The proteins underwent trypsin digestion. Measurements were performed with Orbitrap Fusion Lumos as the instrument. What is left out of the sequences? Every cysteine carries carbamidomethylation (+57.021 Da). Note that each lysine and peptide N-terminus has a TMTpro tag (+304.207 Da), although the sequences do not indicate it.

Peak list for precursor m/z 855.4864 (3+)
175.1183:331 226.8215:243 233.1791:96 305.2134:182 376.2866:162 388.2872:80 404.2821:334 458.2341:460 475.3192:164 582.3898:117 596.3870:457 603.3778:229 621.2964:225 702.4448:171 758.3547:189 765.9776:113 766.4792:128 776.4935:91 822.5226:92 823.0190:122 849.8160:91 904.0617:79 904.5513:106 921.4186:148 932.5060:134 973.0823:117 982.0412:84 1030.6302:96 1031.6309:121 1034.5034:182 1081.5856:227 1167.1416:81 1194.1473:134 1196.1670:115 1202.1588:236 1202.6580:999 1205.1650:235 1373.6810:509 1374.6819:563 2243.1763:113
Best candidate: VAQVGKPLELYHYPADR, 99%
Mods: only the fixed ones | Formula: C106[13C]14H188N26[15N]4O31 | Theoretical neutral mass: 2563.4408 Da | Error: -1.3 ppm | Bonds covered: 11 of 16 | Residues the ladder does not order: G5-K6, P7-E9, P14-D16
Fragment annotation:
mz,ion
1374.6819,y11 13C
1373.6810,y11
458.2341,y4
596.3870,b6²⁺
404.2821,b1
175.1183,y1
603.3778,b3
621.2964,y5
758.3547,y6
1034.5034,y8
305.2134,cleaved tag
702.4448,b4
475.3192,b2
376.2866,a1
921.4186,y7
766.4792,b9²⁺ 13C
823.0190,b10²⁺ 13C
765.9776,b9²⁺
822.5226,b10²⁺
849.8160,precursor-NH3³⁺